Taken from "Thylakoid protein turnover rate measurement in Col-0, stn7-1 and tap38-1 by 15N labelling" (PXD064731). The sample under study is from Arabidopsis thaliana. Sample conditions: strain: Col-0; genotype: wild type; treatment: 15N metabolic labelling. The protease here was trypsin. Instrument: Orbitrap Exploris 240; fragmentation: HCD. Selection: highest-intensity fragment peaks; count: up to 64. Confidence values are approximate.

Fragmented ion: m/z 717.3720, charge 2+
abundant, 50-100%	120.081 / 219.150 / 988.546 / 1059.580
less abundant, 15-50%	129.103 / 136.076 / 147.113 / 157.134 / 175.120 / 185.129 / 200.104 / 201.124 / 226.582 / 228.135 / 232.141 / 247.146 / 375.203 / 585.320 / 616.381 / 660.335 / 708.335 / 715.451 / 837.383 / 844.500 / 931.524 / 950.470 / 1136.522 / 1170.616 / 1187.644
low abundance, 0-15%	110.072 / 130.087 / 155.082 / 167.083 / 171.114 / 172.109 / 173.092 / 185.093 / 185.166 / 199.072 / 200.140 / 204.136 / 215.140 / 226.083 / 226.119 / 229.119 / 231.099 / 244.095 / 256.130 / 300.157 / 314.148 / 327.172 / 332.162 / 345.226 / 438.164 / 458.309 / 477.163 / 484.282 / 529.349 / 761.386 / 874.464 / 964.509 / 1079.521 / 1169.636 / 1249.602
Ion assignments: no assignments
First choice: unassigned